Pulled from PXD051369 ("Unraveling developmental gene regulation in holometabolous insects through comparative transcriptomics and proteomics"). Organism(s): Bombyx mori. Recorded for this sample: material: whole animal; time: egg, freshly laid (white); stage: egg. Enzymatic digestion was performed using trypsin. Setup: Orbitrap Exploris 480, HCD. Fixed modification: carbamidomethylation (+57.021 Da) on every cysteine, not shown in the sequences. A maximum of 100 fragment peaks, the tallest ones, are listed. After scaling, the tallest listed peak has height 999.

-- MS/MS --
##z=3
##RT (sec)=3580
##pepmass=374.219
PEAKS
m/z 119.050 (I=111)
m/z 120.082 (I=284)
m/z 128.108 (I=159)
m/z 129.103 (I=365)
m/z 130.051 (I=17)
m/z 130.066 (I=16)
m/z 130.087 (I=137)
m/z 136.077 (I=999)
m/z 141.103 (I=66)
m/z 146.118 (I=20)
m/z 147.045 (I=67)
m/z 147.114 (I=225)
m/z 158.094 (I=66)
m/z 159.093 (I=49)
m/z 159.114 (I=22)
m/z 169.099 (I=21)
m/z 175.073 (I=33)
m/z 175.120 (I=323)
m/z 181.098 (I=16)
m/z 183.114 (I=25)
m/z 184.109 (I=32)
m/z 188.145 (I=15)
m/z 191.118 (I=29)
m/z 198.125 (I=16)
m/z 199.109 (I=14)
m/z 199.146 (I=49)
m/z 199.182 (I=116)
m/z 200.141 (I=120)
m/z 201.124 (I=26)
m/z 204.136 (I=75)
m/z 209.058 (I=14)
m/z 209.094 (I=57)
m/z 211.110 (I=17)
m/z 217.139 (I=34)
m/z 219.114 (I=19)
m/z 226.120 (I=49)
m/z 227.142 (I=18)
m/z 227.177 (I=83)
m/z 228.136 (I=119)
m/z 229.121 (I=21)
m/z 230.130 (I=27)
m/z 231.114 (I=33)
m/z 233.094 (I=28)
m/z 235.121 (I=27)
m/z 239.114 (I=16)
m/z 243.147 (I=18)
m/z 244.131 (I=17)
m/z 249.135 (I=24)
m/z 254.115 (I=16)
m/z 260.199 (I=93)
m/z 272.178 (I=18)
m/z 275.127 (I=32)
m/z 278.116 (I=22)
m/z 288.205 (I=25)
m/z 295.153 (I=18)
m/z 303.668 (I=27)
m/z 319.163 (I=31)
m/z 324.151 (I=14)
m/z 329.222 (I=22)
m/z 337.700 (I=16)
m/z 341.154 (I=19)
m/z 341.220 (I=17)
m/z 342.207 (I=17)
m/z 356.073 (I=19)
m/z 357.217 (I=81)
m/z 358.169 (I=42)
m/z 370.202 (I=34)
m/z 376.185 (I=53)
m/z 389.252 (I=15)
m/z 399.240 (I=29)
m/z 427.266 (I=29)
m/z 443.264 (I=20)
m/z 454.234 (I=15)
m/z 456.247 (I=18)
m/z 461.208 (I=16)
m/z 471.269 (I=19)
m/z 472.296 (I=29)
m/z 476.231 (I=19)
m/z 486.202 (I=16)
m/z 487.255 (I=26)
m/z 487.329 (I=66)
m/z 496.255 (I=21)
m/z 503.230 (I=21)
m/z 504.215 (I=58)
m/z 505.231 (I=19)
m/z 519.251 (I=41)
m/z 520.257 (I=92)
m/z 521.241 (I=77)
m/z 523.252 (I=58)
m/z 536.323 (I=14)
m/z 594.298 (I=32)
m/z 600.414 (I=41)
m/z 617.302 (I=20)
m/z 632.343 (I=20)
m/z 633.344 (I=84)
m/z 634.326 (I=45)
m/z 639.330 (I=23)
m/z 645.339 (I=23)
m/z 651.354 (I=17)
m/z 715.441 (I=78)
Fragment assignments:
y1 147.114
y2 260.199
y4 487.329
y5 600.414
y6 715.441
b2 278.116
b4 521.241
b5 634.326
y1-H2O 129.103
y1-NH3 130.087
y3-NH3 357.217
b4-H2O 503.230
b4-NH3 504.215
b5-NH3 617.302
internal LLN 341.220
internal DLL 342.207
internal DLLN 456.247
imm. Y 136.077
Rank 1: YNKDLLNLK - high
Modifications: none
Elemental formula: C51H85N13O15
Calculated monoisotopic mass: 1119.6288 Da
Protein's organism: Bombyx mori
Measured neutral mass: 1119.635 Da
Order not shown by the fragments: Y1-N2, L6-N7